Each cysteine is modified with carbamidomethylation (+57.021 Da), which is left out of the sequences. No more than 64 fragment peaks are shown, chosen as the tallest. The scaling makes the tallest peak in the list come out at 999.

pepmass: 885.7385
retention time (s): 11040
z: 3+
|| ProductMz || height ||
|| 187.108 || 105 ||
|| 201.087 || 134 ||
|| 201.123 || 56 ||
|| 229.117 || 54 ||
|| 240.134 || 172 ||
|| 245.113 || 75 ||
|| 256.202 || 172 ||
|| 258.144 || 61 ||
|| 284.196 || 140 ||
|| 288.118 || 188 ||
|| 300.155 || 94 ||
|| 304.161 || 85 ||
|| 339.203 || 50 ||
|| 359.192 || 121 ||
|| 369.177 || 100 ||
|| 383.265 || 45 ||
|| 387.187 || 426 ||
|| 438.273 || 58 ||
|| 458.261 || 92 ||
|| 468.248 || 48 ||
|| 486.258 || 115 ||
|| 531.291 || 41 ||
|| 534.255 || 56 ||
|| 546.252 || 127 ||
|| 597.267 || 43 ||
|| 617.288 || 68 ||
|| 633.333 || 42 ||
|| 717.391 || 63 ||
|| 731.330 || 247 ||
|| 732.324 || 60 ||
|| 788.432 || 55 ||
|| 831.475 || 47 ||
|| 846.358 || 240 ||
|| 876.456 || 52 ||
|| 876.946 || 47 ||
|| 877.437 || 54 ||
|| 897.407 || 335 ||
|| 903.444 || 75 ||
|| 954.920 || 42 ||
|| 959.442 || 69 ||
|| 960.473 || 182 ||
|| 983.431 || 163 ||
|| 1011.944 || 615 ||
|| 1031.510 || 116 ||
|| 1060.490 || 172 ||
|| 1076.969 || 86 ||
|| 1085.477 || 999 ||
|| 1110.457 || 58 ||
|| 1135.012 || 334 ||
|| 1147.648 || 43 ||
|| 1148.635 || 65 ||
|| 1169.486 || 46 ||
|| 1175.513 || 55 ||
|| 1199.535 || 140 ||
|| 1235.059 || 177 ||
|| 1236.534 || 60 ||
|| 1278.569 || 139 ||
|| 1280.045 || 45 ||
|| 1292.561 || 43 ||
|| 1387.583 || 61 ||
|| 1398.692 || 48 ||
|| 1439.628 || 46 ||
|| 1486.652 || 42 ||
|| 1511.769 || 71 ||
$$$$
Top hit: VSAEVFGGDWREFDTIDNAP[Oxidation]EER, 75%; or something unlisted, 25%
Neutral mass: 2654.194 Da
Explained peaks:
1085.477	y18++
1011.944	y17++
387.187	b4
897.407	y14++
1135.012	y19++
731.330	y6
846.358	y7
288.118	int SAE
1235.059	y21++
240.134	b3-H2O
1060.490	y9
983.431	y16++
1199.535	y20++
1278.569	y22++
201.087	int AE
546.252	y4
359.192	a4
486.258	b5
187.108	b2
369.177	b4-H2O
300.155	int AEV
458.261	a5
1076.969	y18-NH3++
304.161	y2
959.442	y8
617.288	y5
258.144	b3
201.123	int EV-CO
1175.513	y10
229.117	int EV
468.248	b5-H2O
954.920	y15++

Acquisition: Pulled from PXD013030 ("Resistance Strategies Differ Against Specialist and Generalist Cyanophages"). Sample details: organism: Synechococcus; treatment: cyanophage infection. The digesting enzyme was trypsin. Recorded with HCD fragmentation (instrument: Q Exactive).